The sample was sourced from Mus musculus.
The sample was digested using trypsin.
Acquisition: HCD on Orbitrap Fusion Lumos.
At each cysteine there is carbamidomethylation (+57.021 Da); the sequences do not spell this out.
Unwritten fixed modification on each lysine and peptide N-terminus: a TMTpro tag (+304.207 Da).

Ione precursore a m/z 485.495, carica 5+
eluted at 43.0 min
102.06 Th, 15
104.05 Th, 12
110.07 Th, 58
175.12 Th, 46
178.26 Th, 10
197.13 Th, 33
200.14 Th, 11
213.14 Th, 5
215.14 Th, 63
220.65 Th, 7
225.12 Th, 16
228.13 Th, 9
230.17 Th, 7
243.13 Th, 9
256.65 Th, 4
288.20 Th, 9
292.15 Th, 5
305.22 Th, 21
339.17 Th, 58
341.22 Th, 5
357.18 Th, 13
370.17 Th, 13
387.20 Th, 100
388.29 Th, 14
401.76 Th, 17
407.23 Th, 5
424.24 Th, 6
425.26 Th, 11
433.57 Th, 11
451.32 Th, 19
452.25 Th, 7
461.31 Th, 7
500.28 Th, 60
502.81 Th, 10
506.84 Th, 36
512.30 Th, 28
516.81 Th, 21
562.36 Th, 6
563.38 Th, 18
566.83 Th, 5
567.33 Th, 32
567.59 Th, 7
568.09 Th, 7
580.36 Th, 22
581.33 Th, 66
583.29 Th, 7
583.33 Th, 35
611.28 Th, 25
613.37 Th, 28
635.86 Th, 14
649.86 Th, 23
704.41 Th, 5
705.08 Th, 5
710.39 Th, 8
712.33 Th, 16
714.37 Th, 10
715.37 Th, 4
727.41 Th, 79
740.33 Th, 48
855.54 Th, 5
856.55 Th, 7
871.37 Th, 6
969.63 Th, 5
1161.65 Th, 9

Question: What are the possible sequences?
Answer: IRLDTEEHLKEK [0.99]

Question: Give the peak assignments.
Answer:
102.06 imm E
110.07 imm H
305.22 cleaved tag
401.76 b_4++
433.57 b_8+++
451.32 y_1
506.84 y_3++
516.81 b_6++
562.36 y_2-H2O
563.38 y_4++
580.36 y_2
581.33 b_7++
649.86 b_8++
1161.65 b_7

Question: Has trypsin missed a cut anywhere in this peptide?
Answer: Missed cleavage count: 2; located after R2 and K10.

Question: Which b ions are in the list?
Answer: b4, b6, b7 and b8.

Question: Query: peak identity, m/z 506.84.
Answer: The ion y_3++ accounts for m/z 506.84: the last 3 residues (KEK), charge 2+.

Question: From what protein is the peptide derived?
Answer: Polyribonucleotide nucleotidyltransferase 1, mitochondrial (Pnpt1, Q8K1R3), residues 316 to 327.